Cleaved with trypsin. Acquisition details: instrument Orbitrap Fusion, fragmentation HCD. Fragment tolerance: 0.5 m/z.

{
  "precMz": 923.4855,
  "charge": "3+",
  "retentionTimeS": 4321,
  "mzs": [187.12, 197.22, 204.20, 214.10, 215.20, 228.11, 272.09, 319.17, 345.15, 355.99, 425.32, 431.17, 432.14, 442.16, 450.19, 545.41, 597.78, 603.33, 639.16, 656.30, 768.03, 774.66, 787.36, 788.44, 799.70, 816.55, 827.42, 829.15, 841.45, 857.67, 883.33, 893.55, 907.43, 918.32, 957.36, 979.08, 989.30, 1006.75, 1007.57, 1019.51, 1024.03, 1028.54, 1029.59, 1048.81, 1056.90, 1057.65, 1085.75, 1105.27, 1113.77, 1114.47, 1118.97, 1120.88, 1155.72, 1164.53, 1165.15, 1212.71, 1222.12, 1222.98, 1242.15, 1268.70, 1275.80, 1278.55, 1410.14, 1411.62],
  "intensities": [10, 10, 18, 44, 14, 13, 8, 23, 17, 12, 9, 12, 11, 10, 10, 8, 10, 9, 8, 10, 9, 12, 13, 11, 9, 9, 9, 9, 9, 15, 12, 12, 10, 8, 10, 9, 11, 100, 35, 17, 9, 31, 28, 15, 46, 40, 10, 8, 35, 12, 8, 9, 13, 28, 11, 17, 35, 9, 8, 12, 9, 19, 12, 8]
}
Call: VNLDTLTPEEVQSWKPGETVLLN(+0.98)GK - confident, 98%
Mods: deamidation on N23; Elemental formula: C123H198N30O42; Theoretical neutral mass: 2767.4280 Da; Precursor error: +2.4 ppm; Explained intensity: 43%; Backbone bonds with an ion: 12 of 24; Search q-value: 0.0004
Fragment matches: 204.20 = y2, 319.17 = y3, 545.41 = y5, 1028.54 = y10, 829.15 = y15++, 893.55 = y16++, 1006.75 = y18++, 1056.90 = y19++, 1113.77 = y20++, 1164.53 = y21++, 1222.12 = y22++, 1278.55 = y23++, 214.10 = b2, 442.16 = b4, 656.30 = b6, 187.12 = y2-NH3, 639.16 = y17+++ or b6-NH3